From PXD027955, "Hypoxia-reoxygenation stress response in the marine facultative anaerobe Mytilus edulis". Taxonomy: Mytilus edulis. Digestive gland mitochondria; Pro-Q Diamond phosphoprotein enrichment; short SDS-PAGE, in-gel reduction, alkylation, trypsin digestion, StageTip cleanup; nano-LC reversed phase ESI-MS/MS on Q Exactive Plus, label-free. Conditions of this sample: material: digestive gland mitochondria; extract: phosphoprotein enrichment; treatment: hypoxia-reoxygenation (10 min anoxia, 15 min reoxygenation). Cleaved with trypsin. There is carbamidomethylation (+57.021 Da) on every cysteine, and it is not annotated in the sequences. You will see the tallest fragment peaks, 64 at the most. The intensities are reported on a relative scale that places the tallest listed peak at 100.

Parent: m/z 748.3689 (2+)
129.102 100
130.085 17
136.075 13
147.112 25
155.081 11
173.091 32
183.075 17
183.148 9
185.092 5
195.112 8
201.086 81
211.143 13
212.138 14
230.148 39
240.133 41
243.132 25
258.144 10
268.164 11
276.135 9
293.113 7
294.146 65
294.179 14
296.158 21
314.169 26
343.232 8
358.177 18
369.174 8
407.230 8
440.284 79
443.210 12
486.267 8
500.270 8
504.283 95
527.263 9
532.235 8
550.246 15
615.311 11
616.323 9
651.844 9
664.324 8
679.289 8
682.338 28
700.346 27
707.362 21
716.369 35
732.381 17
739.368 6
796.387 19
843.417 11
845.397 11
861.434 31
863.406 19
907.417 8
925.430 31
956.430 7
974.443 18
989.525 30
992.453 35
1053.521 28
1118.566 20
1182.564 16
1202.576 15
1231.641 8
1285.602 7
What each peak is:
- 147.112: y1
- 294.146: y2
- 407.230: y3
- 504.283: y4
- 796.387: y6
- 925.430: y7
- 1053.521: y8
- 527.263: y8^2
- 1182.564: y9
- 201.086: b2
- 314.169: b3
- 443.210: b4
- 700.346: b6
- 863.406: b7
- 992.453: b8
- 1202.576: b10
- 129.102: y1-18
- 130.085: y1-17
- 230.148: y2-64
- 276.135: y2-18
- 343.232: y3-64
- 440.284: y4-64
- 615.311: y5-18
- 861.434: y7-64
- 907.417: y7-18
- 989.525: y8-64
- 1118.566: y9-64
- 183.075: b2-18
- 296.158: b3-18
- 682.338: b6-18
- 845.397: b7-18
- 974.443: b8-18
- 173.091: a2
- 716.369: parent-64^2
- 739.368: parent-18^2
- 183.148: int(PL-28)
- 211.143: int(PL)
- 240.133: int(EK-18)
- 243.132: int(LE)
- 258.144: int(EK)
- 293.113: int(EY)
- 358.177: int(PLM(ox))
- 500.270: int(LEKE)
- 550.246: int(EKEY)
- 136.075: imm(Y)
Interpretation: EALEKEYEPLM(ox)K, probability 0.99
Modified residues: oxidation on M11; Molecular formula: C66H106N14O23S; Explained intensity: 86%; Bonds covered: 10 of 11; Protein's organism: Mytilus edulis